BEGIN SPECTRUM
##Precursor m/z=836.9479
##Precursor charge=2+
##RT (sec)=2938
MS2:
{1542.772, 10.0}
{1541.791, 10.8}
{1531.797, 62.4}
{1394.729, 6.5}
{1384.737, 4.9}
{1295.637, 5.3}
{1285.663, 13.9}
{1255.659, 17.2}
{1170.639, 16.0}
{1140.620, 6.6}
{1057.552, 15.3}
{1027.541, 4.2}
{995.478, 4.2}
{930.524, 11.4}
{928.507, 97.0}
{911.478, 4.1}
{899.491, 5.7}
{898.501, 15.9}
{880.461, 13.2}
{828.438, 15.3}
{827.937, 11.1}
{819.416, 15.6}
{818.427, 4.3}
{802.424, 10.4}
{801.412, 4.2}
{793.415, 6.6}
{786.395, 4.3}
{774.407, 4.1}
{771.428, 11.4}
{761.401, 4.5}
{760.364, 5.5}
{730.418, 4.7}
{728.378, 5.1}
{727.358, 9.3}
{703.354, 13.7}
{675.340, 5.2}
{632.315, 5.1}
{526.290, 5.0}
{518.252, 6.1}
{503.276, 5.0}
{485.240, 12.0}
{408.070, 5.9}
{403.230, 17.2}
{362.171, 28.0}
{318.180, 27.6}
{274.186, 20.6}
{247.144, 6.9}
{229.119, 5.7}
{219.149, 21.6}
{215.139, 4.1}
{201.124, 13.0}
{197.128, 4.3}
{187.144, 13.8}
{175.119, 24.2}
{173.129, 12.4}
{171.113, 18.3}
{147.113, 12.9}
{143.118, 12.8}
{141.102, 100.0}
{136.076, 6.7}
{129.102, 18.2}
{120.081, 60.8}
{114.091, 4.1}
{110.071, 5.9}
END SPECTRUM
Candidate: (ac)-VFVDLEPTVIDEVR [90%]
Modified residues: acetylation on the N-terminus | Monoisotopic mass: 1671.8720 Da | Precursor error: +5.6 ppm | Intensity explained: 52% | Bond coverage: 11 of 13
Identified fragments:
  114.091 a1
  120.081 F immonium
  173.129 int(TV-28)
  175.119 y1
  201.124 int(TV)
  219.149 int(FV-28)
  229.119 int(DL)
  247.144 int(FV)
  274.186 y2
  362.171 int(FVD)
  403.230 y3
  485.240 b4-18
  518.252 y4
  526.290 int(PTVID)
  727.358 b6-18
  730.418 y6
  827.937 parent-18(2+)
  828.438 parent-17(2+)
  911.478 y8-17
  928.507 y8
  1057.552 y9
  1170.639 y10
  1285.663 y11
  1384.737 y12
  1531.797 y13

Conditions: The sample is from Homo sapiens. Fragmentation: HCD.